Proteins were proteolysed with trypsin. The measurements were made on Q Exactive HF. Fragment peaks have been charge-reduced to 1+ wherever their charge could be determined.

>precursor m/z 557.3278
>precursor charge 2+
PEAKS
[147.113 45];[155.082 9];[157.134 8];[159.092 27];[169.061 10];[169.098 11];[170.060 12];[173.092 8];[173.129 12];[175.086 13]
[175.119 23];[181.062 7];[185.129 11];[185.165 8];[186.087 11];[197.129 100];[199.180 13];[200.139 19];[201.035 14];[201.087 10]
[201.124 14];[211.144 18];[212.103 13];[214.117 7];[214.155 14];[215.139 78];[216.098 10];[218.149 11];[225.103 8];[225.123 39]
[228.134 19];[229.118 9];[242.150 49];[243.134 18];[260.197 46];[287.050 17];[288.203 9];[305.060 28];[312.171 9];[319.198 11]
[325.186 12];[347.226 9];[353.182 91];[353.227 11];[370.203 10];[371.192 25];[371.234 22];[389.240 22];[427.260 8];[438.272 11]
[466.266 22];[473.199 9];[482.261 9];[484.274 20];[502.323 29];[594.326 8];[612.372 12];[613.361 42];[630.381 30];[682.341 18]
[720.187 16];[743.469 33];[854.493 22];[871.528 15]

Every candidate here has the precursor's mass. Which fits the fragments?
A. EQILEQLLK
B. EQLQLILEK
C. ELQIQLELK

Candidate C: ELQIQLELK.

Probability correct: 99%
Peak identities: 147.11 -> y1 | 214.16 -> int LQ-CO | 215.14 -> a2 | 225.12 -> b2-H2O | 242.15 -> int LQ | 243.13 -> b2 | 260.20 -> y2 | 353.18 -> b3-H2O | 371.19 -> b3 | 389.24 -> y3 | 427.26 -> y7-H2O^2+ | 466.27 -> b4-H2O | 484.27 -> b4 | 502.32 -> y4 | 594.33 -> b5-H2O | 612.37 -> y5-H2O | 613.36 -> y5-NH3 | 630.38 -> y5 | 743.47 -> y6 | 854.49 -> y7-NH3 | 871.53 -> y7